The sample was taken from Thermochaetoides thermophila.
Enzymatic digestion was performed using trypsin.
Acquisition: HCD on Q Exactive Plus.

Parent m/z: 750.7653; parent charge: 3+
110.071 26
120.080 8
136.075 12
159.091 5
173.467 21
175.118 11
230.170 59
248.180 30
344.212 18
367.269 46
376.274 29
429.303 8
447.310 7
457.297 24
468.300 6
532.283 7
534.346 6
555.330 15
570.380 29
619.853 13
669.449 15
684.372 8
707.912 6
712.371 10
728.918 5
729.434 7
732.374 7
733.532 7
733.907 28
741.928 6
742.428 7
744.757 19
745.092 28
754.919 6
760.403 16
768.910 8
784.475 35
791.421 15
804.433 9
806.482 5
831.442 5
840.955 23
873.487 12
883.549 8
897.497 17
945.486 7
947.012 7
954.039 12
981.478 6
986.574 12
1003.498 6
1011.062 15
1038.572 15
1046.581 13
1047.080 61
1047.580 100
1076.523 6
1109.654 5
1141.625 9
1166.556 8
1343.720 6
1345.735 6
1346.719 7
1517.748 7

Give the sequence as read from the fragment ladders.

Precursor record: m/z 750.7653 | charge 3+ | neutral mass 2249.274 Da.

y ions in order from the C-terminus, measured from water plus a proton (19.018):
y1 376.274: +357.256 = K(+229.16)
y2 733.532: +357.258 = K(+229.16)
y 1109.654: +376.122 = a stretch of undetermined residues
From the last y ion up to MH+: 1140.63 = a stretch of undetermined residues

b ladder from the N-terminus, baseline proton = 1.007:
b1 344.212: +343.205 = N with the terminal +229.16
b2 457.297: +113.085 = L/I
b3 570.380: +113.083 = L/I
b4 669.449: +99.069 = V
b5 784.475: +115.026 = D
b6 883.549: +99.074 = V
b8 1141.625: +258.076 = tentatively E + E
b 1517.748: +376.123 = a stretch of undetermined residues
Last b ion to whole peptide (MH+, less water): 714.52 = tentatively K(+229.16) + K(+229.16)

The steps fix [TMT6plex]-NLLVDV<gap 258.076><gap 376.123>K[TMT6plex]K[TMT6plex], where a mass stands for residues that they leave open. L stands for leucine or isoleucine, which have the same mass.

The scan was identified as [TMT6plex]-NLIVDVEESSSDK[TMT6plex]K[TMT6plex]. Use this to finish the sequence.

EE weighs 258.085, for the gap of 258.076.
SSSD weighs 376.123, for the gap of 376.123.
Peptide mass: 2249.272 Da (calculated).

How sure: 0.99
Annotated peaks: intact tag (230.170), y2²⁺ (367.269), b5 (784.475), b3 (570.380), y1 (376.274), precursor-NH3³⁺ (745.092), y9²⁺ (733.907), b2 (457.297), y11²⁺ (840.955), precursor-H2O³⁺ (744.757), b1 (344.212), y12²⁺ (897.497), b4 (669.449), y6²⁺ (555.330), y10²⁺ (791.421), y7²⁺ (619.853), y13²⁺ (954.039), b8 (1141.625), a2 (429.303), y8²⁺ (684.372), b6 (883.549), y2 (733.532), b12 (1517.748), y4²⁺ (468.300), y6 (1109.654)